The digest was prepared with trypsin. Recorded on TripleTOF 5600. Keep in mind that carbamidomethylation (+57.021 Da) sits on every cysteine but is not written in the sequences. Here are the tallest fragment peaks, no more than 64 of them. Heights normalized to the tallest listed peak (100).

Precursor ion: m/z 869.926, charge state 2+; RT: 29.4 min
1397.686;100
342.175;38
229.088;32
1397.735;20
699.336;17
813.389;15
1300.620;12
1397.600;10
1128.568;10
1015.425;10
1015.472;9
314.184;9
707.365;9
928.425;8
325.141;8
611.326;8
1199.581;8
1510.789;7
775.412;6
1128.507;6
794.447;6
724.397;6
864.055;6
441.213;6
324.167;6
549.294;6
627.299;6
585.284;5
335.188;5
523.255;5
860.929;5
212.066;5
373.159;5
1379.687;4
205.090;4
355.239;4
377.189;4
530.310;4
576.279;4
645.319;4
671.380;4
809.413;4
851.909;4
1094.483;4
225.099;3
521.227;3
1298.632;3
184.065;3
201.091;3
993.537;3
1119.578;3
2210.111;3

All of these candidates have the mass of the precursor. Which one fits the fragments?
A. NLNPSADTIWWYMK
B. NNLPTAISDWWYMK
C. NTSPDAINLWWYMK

Choose B, NNLPTAISDWWYMK. b and y ions matched to peaks: 7 for A, 11 for B and 5 for C.

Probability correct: 0.99
Peak annotations:
mz,ion
212.066,b2-NH3+
314.184,a3+
324.167,b3-H2O+
342.175,b3+
441.213,y3+
523.255,b5-NH3+
611.326,b6+
627.299,y4+
699.336,y11++
707.365,b7-NH3+
724.397,b7+
813.389,y5+
1015.425,y7+
1128.507,y8+
1298.632,b11+
1300.620,y10+